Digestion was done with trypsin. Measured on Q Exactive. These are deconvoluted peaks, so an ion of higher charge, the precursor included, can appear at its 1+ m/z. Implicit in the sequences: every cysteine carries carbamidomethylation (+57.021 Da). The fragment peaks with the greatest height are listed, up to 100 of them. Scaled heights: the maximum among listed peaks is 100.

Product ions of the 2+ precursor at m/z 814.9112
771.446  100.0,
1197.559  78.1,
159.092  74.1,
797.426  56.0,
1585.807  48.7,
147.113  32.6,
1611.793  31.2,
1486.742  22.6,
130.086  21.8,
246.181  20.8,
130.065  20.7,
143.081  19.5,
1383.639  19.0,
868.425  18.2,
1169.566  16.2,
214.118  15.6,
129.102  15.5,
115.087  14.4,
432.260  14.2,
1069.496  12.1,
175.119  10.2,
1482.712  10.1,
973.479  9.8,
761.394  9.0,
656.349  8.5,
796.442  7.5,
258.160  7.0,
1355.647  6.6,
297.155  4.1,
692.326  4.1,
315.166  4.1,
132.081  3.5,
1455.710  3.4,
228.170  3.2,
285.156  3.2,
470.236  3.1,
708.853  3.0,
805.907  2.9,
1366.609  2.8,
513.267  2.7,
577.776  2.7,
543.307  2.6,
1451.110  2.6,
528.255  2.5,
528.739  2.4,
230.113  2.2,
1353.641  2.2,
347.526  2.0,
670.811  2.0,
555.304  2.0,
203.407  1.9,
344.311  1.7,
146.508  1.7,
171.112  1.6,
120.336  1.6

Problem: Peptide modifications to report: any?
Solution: Reportable modification: yes; carbamylation on the N-terminus.

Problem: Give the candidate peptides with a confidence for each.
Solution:
  (carb)-VATQGRPDSNQWVK: very likely

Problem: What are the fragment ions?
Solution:
| m/z | ion |
|---|---|
| 147.113 | y1+ |
| 246.181 | y2+ |
| 432.260 | y3+ |
| 761.394 | y6+ |
| 973.479 | y8+ |
| 1486.742 | y13+ |
| 143.081 | b1+ |
| 214.118 | b2+ |
| 315.166 | b3+ |
| 656.349 | b6+ |
| 868.425 | b8+ |
| 1069.496 | b10+ |
| 1197.559 | b11+ |
| 1383.639 | b12+ |
| 692.326 | b12++ |
| 1482.712 | b13+ |
| 129.102 | y1-H2O+ |
| 130.086 | y1-NH3+ |
| 228.170 | y2-H2O+ |
| 1169.566 | y10-NH3+ |
| 297.155 | b3-H2O+ |
| 1366.609 | b12-NH3+ |
| 115.087 | a1+ |
| 1355.647 | a12+ |
| 805.907 | precursor-H2O++ |
| 230.113 | int TQ |
| 528.255 | int NQWV |
| 159.092 | W immonium |

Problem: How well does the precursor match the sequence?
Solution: The calculated m/z is 814.9106, so the error is +0.7 ppm.